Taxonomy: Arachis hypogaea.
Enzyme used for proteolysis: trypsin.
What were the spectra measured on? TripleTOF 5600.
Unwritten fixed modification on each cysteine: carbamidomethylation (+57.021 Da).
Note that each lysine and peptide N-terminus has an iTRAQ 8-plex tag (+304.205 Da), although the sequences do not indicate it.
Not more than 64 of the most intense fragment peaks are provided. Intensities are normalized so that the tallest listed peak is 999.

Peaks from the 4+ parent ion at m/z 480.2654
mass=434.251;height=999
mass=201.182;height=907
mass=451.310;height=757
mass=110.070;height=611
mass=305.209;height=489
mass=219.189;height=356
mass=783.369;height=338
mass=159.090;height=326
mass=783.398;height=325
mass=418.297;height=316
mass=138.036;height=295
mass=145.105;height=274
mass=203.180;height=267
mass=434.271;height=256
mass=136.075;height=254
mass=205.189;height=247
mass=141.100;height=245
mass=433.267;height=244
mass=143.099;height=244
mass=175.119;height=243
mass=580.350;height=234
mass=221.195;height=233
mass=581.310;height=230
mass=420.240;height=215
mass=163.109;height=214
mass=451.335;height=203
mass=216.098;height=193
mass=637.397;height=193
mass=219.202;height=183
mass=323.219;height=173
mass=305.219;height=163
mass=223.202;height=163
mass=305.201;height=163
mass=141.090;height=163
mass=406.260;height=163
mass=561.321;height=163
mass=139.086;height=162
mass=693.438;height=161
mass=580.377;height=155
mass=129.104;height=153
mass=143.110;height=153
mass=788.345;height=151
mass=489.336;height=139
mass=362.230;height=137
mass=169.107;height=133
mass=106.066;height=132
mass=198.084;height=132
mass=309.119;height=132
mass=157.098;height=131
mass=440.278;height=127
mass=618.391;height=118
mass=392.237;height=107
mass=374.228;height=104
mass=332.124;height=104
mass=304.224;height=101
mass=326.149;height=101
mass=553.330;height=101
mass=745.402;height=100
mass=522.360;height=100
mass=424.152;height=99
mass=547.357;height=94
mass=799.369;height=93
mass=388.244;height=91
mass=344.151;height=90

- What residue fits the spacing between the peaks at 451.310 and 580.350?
  The step is 129.040; glutamate (E) has residue mass 129.043 and matches it.

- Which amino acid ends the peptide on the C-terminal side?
  Lysine, K.

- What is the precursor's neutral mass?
  Computed: 1917.032 Da. Method: (m/z − 1.00728) × 4.

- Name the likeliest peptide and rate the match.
  EFSDVQSQIEK (confidence 99%)

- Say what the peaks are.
  intact tag 305.209, b1 434.251, y1 451.310, y2 580.350, b2 581.310, y3 693.438, b4 783.369

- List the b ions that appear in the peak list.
  b1, b2 and b4.

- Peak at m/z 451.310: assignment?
  The annotation at m/z 451.310 is y1, which stands for the last residue (K), charge 1+.

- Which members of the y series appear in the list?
  y1, y2 and y3.

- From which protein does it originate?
  65-kDa microtubule-associated protein (Ahy_A01g004680, A0A445EWU8), residues 124 to 134; the same sequence is also encoded elsewhere (other genes: 1).